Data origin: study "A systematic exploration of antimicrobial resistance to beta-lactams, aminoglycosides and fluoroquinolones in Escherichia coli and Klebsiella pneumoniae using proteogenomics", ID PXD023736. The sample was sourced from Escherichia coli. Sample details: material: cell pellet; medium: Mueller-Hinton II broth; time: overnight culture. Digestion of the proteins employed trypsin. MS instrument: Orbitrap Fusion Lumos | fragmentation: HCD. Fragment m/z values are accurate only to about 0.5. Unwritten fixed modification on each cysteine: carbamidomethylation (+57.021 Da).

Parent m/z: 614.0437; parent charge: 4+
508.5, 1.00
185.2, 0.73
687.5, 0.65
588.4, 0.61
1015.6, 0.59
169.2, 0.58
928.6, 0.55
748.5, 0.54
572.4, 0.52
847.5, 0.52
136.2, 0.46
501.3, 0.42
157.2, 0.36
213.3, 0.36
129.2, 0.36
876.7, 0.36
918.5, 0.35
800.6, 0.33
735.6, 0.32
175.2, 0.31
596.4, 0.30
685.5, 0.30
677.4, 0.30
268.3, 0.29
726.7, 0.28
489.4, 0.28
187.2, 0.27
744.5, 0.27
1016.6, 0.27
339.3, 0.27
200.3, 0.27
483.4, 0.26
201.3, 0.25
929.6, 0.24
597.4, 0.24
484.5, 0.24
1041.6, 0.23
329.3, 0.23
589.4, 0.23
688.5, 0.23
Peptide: QGTHQAMDDIRESVAELAYYR
Conf.: very likely
Mods: none
Calculated monoisotopic mass: 2452.1441 Da
Error: +0.6 ppm
Bond coverage: 5 of 20
Neutral mass: 2452.146 Da
Order not shown by the fragments: Q1-H4, Q5-E16
Peak assignments: 1015.6 (y17++); 572.4 (y4+); 136.2 (imm(Y)); 501.3 (y3+); 157.2 (y1-H2O+); 735.6 (y12++ or b13++); 175.2 (y1+); 685.5 (y5+); 677.4 (y17+++); 726.7 (b13-H2O++ or y12-H2O++); 483.4 (y3-H2O+)